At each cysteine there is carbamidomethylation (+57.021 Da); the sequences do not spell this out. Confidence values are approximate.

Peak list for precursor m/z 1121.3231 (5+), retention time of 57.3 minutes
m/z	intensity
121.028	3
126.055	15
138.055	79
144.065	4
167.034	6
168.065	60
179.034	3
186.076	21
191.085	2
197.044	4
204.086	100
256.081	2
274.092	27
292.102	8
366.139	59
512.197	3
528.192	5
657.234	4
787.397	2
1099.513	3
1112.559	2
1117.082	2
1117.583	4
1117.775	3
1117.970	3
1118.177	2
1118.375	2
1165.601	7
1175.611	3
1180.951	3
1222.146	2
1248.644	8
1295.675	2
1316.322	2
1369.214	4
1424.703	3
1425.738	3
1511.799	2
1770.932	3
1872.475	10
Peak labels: y12 1425.738 | y19 2+ 1117.082 | y20 2+ +P 1165.601 | y21 2+ +L 1222.146 | y22 2+ +F 1295.675 | y23 2+ +F 1369.214 | y26 2+ +TAI 1511.799 | b8-NH3 787.397 | ox HexNAc fragment 138.055 | ox HexNAc fragment 144.065 | ox HexNAc-2H2O 168.065 | ox HexNAc-H2O 186.076 | ox HexNAc 204.086 | ox NeuAc-H2O 274.092 | ox NeuAc 292.102 | ox HexHexNAc 366.139 | ox HexHexNAcFuc 512.197 | ox Hex2HexNAc 528.192 | ox HexHexNAcNeuAc 657.234 | Y0 3+ 1180.951 | Y1 3+ 1248.644 | Y2 3+ 1316.322 | Y0 2+ 1770.932 | Y1 2+ 1872.475 | y19 2+ 13C 1117.583
ID: YLGN[+2059.7349]ATAIFFLPDEGKLQHLENELTHDIITK picked at isotope +2 (prob. 0.90)
PTMs: an N-glycan of composition HexNAc4Hex5Fuc1NeuAc1 on N4
Chemical formula: C241H379N45O106
Calculated mass: 5599.5650 Da
Matched intensity: 89%
Bonds covered: 7 of 30
Protein's organism: Homo sapiens
Neutral mass: 5601.579 Da (M+2 peak)
Residues the ladder does not order: Y1-A5, T6-I8, D13-H19, L20-K31

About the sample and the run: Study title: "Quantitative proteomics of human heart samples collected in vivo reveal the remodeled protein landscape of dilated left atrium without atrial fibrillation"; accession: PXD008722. Taxonomy: Homo sapiens. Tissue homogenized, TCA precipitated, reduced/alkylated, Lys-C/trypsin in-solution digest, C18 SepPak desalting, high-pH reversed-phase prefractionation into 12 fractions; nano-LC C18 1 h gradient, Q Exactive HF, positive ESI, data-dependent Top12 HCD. Experimental condition: material: right atrium biopsy; clinical group: mitral valve regurgitation; fraction: 4. The peptides come from proteins digested with trypsin. These are HCD spectra.